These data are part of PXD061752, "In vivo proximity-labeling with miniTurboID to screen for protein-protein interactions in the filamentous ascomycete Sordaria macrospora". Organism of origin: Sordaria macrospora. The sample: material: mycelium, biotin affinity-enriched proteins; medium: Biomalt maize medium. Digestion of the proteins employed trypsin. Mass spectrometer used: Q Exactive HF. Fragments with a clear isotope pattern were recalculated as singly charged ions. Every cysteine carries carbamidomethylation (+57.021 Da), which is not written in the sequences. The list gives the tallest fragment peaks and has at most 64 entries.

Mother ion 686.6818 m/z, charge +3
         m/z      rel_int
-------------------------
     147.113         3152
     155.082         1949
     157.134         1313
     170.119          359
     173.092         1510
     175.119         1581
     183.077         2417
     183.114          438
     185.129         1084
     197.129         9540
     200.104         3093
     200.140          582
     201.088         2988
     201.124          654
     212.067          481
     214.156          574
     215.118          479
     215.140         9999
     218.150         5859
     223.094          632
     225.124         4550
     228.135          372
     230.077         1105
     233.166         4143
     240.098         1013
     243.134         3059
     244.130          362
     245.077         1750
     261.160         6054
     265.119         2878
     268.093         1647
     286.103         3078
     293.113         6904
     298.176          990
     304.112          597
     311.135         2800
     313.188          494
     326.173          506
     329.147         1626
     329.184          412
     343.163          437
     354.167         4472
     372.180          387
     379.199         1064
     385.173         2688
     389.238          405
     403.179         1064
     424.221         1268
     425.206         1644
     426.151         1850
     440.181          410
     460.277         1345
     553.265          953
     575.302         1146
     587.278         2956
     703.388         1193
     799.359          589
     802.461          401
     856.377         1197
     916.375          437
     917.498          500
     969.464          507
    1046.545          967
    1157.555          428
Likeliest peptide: ELEAQLAEQEDVKDLEAK (99%)
PTMs: none
Chemical formula: C87H144N22O35
Calculated monoisotopic mass: 2057.0164 Da
Precursor mass error: +3.5 ppm
Share of listed intensity explained: 38%
Bond coverage: 10 of 17
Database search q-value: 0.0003
Source protein: Uncharacterized protein (SMACR_06902, A0A8S8ZYG8)
Neutral mass: 2057.024 Da
Peak assignments:
- y1+, 147.113
- y2+, 218.150
- y4+, 460.277
- y5+, 575.302
- y6+, 703.388
- y7+, 802.461
- y8+, 917.498
- y9+, 1046.545
- b2+, 243.134
- b3+, 372.180
- y2-H2O+, 200.140
- y2-NH3+, 201.124
- y3-H2O+, 329.184
- y10-NH3+, 1157.555
- b2-H2O+, 225.124
- b3-H2O+, 354.167
- b4-H2O+, 425.206
- b5-H2O+, 553.265
- a2+, 215.140
- EAQ-H2O internal, 311.135
- AQL internal, 313.188
- EAQ internal, 329.147